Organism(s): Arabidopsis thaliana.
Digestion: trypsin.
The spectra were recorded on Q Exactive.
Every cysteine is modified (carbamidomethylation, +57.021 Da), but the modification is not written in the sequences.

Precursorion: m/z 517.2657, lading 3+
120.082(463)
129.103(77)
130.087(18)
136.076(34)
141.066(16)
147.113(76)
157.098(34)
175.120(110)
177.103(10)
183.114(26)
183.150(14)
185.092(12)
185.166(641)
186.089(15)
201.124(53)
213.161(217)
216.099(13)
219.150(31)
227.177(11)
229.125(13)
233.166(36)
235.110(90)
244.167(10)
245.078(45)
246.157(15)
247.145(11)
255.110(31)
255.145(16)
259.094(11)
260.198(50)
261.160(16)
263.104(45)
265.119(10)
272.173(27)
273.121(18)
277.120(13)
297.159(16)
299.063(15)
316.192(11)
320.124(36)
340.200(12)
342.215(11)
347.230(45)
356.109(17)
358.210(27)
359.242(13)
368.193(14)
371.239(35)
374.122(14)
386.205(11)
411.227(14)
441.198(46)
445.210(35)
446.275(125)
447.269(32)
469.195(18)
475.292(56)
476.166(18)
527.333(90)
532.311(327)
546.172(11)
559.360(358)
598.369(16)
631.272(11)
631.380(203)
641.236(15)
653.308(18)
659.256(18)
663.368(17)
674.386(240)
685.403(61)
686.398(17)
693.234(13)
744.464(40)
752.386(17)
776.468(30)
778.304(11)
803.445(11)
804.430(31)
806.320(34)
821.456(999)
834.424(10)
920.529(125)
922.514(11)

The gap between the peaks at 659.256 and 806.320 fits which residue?
A difference of 147.064 is observed; it matches phenylalanine (F), residue mass 147.068.

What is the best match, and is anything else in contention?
{"EEDIDGFLVGGASLK": "99%"}

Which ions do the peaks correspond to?
120.082 Imm-F
129.103 y1-H2O
130.087 y1-NH3
147.113 y1
186.089 GGA internal
201.124 y4-NH3++
216.099 GAS internal
259.094 b2
260.198 y2
273.121 GGAS internal
316.192 y7++
320.124 DGF internal
347.230 y3
356.109 b3-H2O
374.122 b3
446.275 y9++
469.195 b4-H2O
475.292 y5
532.311 y6
631.380 y7
641.236 b6-H2O
659.256 b6
744.464 y8
806.320 b7

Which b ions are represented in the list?
b2, b3, b6 and b7.

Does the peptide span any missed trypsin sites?
The peptide contains none.

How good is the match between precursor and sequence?
m/z (calc) = 517.2630; error = +5.2 ppm.

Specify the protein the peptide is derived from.
Triosephosphate isomerase, chloroplastic (TIM, Q9SKP6), residues 283 to 297.